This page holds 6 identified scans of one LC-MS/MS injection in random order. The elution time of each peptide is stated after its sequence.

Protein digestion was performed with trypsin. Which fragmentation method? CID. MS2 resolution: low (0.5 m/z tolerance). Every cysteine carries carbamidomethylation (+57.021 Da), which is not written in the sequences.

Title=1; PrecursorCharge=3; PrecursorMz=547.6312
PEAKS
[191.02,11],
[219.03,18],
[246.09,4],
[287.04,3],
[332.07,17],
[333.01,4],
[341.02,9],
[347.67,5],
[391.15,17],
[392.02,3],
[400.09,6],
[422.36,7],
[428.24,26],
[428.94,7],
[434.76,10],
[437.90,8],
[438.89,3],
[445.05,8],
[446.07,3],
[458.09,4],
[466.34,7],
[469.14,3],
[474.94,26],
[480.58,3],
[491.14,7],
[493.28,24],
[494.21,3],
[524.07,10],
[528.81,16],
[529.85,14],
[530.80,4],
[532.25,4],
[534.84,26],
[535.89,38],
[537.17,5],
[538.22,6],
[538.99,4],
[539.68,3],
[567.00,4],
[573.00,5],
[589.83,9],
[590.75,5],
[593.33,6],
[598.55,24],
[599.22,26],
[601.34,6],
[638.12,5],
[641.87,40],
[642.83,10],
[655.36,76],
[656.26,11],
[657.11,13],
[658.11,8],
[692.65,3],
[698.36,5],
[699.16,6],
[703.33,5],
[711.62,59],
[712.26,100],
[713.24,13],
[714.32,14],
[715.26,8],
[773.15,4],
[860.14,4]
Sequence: AFLLQSLSSPVHDAR (prob. 99%)
Fragment assignments: 191.02 a2, 219.03 b2, 246.09 y2, 332.07 b3, 391.15 y7++, 434.76 y8++, 524.07 y14+++, 534.84 y10++, 589.83 y11-H2O++, 599.22 y11++, 655.36 y12++, 698.36 b13++, 712.26 y13++
Recorded at 54.5 min

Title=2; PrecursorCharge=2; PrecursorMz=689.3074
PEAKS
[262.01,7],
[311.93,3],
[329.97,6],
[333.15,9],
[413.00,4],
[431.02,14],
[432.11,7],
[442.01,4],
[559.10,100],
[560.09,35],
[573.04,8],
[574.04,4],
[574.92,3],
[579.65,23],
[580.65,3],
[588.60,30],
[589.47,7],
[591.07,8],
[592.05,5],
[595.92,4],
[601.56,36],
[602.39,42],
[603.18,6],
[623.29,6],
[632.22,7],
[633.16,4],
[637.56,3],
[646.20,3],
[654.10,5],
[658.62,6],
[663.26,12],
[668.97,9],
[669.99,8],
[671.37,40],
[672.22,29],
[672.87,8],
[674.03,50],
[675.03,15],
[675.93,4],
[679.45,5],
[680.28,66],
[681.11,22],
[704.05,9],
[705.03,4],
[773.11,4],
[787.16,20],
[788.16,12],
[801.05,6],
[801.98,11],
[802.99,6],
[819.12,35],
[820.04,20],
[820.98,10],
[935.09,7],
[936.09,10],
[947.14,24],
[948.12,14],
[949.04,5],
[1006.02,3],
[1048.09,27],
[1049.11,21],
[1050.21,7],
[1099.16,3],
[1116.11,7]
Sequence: NSQTCLDPEASR (prob. 99%)
Fragment assignments: 262.01 y2, 311.93 b3-H2O, 329.97 b3, 333.15 y3, 413.00 b4-H2O, 431.02 b4, 559.10 y5, 560.09 y5 isotope, 573.04 b5-H2O, 579.65 y10-H2O++, 588.60 y10++, 591.07 b5, 632.22 y11++, 674.03 y6, 675.03 y6 isotope, 680.28 p-H2O++, 704.05 b6, 705.03 b6 isotope, 787.16 y7, 788.16 y7 isotope, 801.05 b7-H2O, 819.12 b7, 820.04 b7 isotope, 947.14 y8, 948.12 y8 isotope, 1099.16 b10-NH3, 1116.11 b10
Recorded at 25.7 min

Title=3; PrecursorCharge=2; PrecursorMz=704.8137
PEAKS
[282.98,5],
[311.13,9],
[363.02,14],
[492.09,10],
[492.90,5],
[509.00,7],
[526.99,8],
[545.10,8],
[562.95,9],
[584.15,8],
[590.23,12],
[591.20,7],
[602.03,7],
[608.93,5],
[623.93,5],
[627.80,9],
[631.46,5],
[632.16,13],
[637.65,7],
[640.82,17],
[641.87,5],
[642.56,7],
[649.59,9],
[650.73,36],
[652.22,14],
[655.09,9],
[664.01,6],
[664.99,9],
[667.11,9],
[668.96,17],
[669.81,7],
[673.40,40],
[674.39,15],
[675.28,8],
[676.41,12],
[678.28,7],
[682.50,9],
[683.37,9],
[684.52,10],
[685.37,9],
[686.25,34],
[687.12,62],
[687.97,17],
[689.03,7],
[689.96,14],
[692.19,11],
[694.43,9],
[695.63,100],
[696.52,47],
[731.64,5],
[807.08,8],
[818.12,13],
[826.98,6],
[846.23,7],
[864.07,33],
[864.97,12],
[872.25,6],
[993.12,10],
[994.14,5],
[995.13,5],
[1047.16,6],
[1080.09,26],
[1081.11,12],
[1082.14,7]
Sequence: GATVSEGDEAETSR (prob. 99%)
Fragment assignments: 311.13 b4-H2O, 363.02 y3, 492.09 y4, 526.99 b6-H2O, 562.95 y5, 584.15 b7-H2O, 590.23 y11++, 602.03 b7, 640.82 y12++, 676.41 y13++, 692.19 y6, 695.63 p-H2O++, 807.08 y7, 864.07 y8, 864.97 y8 isotope, 993.12 y9, 994.14 y9 isotope, 1080.09 y10, 1081.11 y10 isotope
Recorded at 20.7 min

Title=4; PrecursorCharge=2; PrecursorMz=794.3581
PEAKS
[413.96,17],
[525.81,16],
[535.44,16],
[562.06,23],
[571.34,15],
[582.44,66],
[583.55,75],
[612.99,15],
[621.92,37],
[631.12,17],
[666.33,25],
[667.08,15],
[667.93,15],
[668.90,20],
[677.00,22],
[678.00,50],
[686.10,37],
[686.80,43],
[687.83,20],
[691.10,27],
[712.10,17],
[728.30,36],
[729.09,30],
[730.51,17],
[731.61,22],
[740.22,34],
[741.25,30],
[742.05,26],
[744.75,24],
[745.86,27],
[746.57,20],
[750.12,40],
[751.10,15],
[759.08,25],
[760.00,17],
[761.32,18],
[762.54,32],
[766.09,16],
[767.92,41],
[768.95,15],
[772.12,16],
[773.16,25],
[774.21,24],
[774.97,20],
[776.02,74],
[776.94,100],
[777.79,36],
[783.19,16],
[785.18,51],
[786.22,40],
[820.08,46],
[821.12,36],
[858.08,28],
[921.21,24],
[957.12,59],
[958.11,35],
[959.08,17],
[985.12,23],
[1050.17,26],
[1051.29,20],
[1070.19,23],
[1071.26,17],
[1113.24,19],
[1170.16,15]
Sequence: TDETALHEELCNR (prob. 99%)
Fragment assignments: 562.06 y4, 571.34 y9++, 621.92 y10++, 631.12 b6, 686.10 y11++, 691.10 y5, 750.12 b7-H2O, 751.10 b7-H2O isotope, 767.92 b7, 768.95 b7 isotope, 785.18 p-H2O++, 820.08 y6, 957.12 y7, 958.11 y7 isotope, 1070.19 y8, 1071.26 y8 isotope
Recorded at 32.3 min

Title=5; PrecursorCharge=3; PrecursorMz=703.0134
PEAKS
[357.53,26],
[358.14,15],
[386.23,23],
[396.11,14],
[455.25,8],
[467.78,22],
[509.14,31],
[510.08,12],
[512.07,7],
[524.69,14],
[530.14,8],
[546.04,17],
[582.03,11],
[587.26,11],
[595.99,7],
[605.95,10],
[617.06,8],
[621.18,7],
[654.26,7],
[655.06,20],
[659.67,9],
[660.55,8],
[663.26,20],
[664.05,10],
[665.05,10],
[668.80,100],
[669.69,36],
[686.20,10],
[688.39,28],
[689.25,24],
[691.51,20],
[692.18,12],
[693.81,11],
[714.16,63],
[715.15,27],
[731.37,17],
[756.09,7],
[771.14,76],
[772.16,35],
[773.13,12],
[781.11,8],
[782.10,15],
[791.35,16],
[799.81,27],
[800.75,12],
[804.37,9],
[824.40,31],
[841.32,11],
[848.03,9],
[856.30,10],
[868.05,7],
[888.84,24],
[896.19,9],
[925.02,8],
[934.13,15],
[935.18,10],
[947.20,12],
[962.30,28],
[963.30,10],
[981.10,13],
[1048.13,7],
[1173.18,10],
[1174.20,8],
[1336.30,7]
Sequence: GPLQISWNYNYGPAGNDIK (prob. 99%)
Fragment assignments: 357.53 y7++, 386.23 y8++, 396.11 b4, 467.78 y9++, 509.14 b5, 510.08 b5 isotope, 524.69 y10++, 530.14 b9++, 546.04 y5, 587.26 b10++, 595.99 b6, 605.95 y11++, 617.06 y6, 654.26 y12-H2O++, 659.67 b11-H2O++, 663.26 y12++, 668.80 b11++, 714.16 y7, 715.15 y7 isotope, 756.09 y13++, 771.14 y8, 772.16 y8 isotope, 781.11 b14++, 782.10 b7, 799.81 y14++, 856.30 y15++, 896.19 b8, 934.13 y9, 935.18 y9 isotope, 1336.30 b11
Recorded at 65.9 min

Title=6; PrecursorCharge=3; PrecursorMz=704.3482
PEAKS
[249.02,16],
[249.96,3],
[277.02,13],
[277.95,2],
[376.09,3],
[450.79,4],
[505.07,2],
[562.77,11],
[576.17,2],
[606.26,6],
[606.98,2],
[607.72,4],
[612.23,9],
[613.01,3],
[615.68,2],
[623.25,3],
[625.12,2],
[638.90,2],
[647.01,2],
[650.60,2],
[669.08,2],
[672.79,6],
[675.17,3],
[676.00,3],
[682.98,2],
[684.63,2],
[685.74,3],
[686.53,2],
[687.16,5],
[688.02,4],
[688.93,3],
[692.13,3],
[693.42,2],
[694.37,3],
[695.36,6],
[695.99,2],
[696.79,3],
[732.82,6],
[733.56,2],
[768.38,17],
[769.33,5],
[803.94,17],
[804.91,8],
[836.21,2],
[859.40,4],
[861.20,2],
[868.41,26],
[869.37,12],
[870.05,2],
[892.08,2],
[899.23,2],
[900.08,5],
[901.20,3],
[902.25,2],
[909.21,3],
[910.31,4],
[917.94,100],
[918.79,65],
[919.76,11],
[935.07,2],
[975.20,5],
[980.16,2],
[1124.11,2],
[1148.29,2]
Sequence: YIVEAANHPTDPDADEILK (prob. 99%)
Fragment assignments: 249.02 a2, 277.02 b2, 376.09 b3, 505.07 b4, 576.17 b5, 606.98 y11++, 612.23 y17+++, 732.82 y13++, 768.38 y14++, 803.94 y15++, 868.41 y16++, 900.08 y8, 901.20 y8 isotope, 917.94 y17++
Recorded at 47.2 min